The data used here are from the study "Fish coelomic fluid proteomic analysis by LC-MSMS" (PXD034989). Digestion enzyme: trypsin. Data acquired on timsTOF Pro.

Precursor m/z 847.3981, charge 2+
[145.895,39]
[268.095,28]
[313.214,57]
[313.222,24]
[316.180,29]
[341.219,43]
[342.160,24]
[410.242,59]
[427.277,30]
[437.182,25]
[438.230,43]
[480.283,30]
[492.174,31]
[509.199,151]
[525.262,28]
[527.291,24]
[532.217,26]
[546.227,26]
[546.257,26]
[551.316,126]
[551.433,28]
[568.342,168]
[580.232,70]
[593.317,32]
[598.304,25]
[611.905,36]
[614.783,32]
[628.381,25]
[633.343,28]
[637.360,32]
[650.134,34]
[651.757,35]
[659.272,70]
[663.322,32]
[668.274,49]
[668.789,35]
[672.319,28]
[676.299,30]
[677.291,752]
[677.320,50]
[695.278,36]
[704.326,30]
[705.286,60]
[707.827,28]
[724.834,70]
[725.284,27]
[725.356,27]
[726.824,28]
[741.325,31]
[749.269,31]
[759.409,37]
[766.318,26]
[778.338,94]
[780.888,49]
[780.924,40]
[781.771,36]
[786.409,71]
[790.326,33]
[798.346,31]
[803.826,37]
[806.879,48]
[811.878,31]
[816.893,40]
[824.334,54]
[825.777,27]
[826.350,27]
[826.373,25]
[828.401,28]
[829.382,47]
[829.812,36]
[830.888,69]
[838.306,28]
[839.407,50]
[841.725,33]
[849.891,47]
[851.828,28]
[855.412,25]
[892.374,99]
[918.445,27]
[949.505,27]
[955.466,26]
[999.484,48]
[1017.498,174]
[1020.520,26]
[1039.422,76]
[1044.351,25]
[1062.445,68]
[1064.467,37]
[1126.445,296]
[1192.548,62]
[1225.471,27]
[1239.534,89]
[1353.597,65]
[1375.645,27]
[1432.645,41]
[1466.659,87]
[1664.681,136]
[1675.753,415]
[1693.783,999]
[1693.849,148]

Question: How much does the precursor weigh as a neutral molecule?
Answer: First m/z − 1.00728, then × 2: 1692.782 Da.

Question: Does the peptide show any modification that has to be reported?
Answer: Modified: yes (oxidation on M8 and carbamidomethylation on C14).

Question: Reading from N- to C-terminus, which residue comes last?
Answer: Aspartate [D].

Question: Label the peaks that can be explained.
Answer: 509.20: y4 | 580.23: y5 | 677.29: y6 | 778.34: y7 | 892.37: y8 | 1039.42: y9 | 1126.45: y10 | 1239.53: y11 | 1353.60: y12 | 1466.66: y13 | 811.88: y15++ | 341.22: b4 | 568.34: b6 | 1017.50: b10 | 1432.65: b14 | 780.89: b15++ | 492.17: y4-NH3 | 659.27: y6-H2O | 1062.45: y10-CH4SO | 668.79: y12-NH3++ | 724.83: y13-H2O++ | 438.23: b5-NH3 | 551.32: b6-NH3 | 637.36: b7-H2O | 999.48: b10-H2O | 313.22: a4 | 1693.78: parent

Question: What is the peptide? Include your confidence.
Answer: AGVINLSM[Oxidation]NTPASC[Carbamidomethyl]KD
How sure: very strong
Close rivals: -

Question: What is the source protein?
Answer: Uncharacterized protein LOC109106335 (LOC109106335, A0A9R0A8J6, Cyprinus carpio), residues 555 to 570 (other genes whose proteins hold it: 10).

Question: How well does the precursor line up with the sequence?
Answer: Error in ppm: +0.3 (calculated m/z 847.3978).

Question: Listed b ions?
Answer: b4, b6, b10, b14 and b15.

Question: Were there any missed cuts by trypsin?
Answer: 1: after K15.